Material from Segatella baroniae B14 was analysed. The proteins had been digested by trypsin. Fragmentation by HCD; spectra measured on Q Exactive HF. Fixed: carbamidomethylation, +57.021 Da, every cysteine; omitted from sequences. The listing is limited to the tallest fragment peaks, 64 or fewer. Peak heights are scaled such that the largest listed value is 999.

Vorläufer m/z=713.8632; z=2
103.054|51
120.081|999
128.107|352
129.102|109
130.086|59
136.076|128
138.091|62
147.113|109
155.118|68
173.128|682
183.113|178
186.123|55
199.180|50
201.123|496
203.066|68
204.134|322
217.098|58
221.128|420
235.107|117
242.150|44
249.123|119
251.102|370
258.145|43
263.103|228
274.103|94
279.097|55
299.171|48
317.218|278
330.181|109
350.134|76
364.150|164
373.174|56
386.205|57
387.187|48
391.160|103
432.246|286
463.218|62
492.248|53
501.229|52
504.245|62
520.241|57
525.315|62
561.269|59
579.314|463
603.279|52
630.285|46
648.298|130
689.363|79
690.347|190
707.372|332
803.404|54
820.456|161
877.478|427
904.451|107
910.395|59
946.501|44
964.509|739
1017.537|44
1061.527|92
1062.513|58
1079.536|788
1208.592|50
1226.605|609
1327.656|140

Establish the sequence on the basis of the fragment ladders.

The precursor, m/z 713.8632 with charge state 2+, has neutral mass 1425.712 Da.

y-ion series, C-terminus onward, starting at 19.018 (water plus a proton):
y1 147.113: +128.095 = K
y2 204.134: +57.021 = G
y3 317.218: +113.084 = L/I
y4 432.246: +115.028 = D
y5 579.314: +147.068 = F
y6 707.372: +128.058 = Q
y7 820.456: +113.084 = L/I
y8 877.478: +57.022 = G
y9 964.509: +87.031 = S
y10 1079.536: +115.027 = D
y11 1226.605: +147.069 = F
y12 1327.656: +101.051 = T
Remainder from the last y ion to MH+: 99.06 = V

b ions: N-terminus first, starting mass one proton (1.007):
b2 201.123: +200.116 = maybe L/I + S, or T + V; order not shown
b4 463.218: +262.095 = maybe D + F, or M + M; order not shown

VTFDSGLQFDLGK matches; calculated mass 1425.714 Da. The steps do not tell L from I, so the letters chosen there are not shown by the ladders.

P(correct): 99%
Matched peaks: imm F at 120.081; y1-18 at 129.102; y1-17 at 130.086; y1 at 147.113; a2 at 173.128; b2-18 at 183.113; y2-18 at 186.123; b2 at 201.123; internal DS at 203.066; y2 at 204.134; internal TF-28 at 221.128; internal FD-28 at 235.107; internal LQ at 242.150; internal TF at 249.123; internal SGL at 258.145; internal FD at 263.103; internal GLQ at 299.171; y3 at 317.218; b3-18 at 330.181; internal FDS at 350.134; internal TFD at 364.150; internal DSGL at 373.174; internal SGLQ at 386.205; internal QFD at 391.160; y4 at 432.246; b4 at 463.218; internal LQFD at 504.245; y5 at 579.314; y6-18 at 689.363; y6-17 at 690.347; y6 at 707.372; y7 at 820.456; y8 at 877.478; y9-18 at 946.501; y9 at 964.509; y10-18 at 1061.527; y10-17 at 1062.513; y10 at 1079.536; y11-18 at 1208.592; y11 at 1226.605; y12 at 1327.656